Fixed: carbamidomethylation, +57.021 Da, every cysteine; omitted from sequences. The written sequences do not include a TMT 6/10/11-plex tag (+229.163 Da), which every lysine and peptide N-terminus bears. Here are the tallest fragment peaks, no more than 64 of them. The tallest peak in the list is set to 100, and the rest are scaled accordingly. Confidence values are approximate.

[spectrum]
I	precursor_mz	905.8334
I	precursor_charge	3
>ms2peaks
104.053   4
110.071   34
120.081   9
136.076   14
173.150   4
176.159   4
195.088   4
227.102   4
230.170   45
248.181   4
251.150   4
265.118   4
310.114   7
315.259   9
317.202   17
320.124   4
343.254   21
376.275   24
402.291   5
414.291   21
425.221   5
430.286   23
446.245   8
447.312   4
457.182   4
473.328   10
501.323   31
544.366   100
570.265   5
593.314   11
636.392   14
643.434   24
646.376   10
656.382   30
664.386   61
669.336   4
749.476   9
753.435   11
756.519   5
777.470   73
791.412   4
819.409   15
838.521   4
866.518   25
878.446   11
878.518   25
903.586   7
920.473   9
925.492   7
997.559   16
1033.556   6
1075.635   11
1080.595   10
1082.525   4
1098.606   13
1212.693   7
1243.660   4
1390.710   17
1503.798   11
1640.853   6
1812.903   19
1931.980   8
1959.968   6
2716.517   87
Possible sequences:
* SLPEPLMTYELHGDFIVPAK [very strong]
Calculated monoisotopic mass: 2714.4759 Da; Precursor mass error: +0.9 ppm; Bond coverage: 16 of 19; From protein: Rho GTPase-activating protein 10 (ARHGAP10, A1A4S6); Residues: 465-484; Species: Homo sapiens; Observed mass: 2714.478 Da; Order not fixed by the main ion series: P3-E4, Y9-E10, G13-D14
Explained peaks:
104.053 Imm-M
110.071 Imm-H
120.081 Imm-F
136.076 Imm-Y
195.088 int. HG
227.102 int. PE
230.170 cleaved tag
251.150 int. LH
265.118 int. TY
310.114 int. HGD
317.202 b1
320.124 int. GDF
376.275 y1
402.291 a2
430.286 b2
447.312 y2
457.182 int. HGDF
544.366 y3
643.434 y4
656.382 b4
753.435 b5
756.519 y5
838.521 a6
866.518 b6
903.586 y6
925.492 y14^2
997.559 b7
1075.635 y8
1080.595 b8-18
1098.606 b8
1212.693 y9
1243.660 b9-18
1390.710 b10
1503.798 b11
1640.853 b12
1812.903 b14
1931.980 a15
1959.968 b15

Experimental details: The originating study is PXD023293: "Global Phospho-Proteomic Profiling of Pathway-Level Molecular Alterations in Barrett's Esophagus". This sample is of Homo sapiens origin. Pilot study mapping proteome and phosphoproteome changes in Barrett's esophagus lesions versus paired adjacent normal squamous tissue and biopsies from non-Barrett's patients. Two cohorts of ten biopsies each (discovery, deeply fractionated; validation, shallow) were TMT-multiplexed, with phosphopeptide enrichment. Sample conditions: material: esophageal biopsy; multiplexed: Barrett's esophagus, paired adjacent normal and non-Barrett's control biopsies. Enzyme used for proteolysis: trypsin. Instrument of acquisition: Q Exactive HF-X. Processing: isotope clusters collapsed and converted to charge 1; other peaks left as measured.